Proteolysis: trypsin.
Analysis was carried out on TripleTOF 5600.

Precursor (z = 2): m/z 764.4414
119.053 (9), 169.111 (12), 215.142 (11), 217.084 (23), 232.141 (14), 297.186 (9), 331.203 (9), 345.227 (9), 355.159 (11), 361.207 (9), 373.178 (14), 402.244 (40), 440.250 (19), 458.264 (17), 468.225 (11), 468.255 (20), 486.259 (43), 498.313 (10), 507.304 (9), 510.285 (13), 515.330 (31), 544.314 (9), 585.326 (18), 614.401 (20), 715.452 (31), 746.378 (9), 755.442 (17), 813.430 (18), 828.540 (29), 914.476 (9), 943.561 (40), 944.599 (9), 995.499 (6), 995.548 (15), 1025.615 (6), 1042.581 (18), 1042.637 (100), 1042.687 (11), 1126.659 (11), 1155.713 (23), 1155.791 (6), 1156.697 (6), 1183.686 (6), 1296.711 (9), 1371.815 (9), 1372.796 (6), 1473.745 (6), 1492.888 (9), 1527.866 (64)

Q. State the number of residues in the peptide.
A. 15 residues long.

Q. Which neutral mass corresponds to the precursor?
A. First m/z − 1.00728, then × 2: 1526.868 Da.

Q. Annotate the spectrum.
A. 232.141 -> y2 +GR, 345.227 -> y3 +L, 402.244 -> y4 +G, 515.330 -> y5 +I, 614.401 -> y6 +V, 715.452 -> y7 +T, 828.540 -> y8 +L, 943.561 -> y9 +D, 1042.637 -> y10 +V, 1155.713 -> y11 +I, 373.178 -> b4, 486.259 -> b5 +I, 585.326 -> b6 +V, 813.430 -> b8 +DL, 914.476 -> b9 +T, 498.313 -> y5-NH3, 1025.615 -> y10-NH3, 355.159 -> b4-H2O, 995.548 -> b10-H2O, 458.264 -> a5, 755.442 -> precursor-H2O^2+, 215.142 -> int(TI), 217.084 -> int(DT)

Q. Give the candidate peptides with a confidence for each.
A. GVDTIVDLTVIGLGR
Estimated confidence: 0.99

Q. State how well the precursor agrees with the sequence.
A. Error in ppm: +0.9 (calculated m/z 764.4407).

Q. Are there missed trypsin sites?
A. None.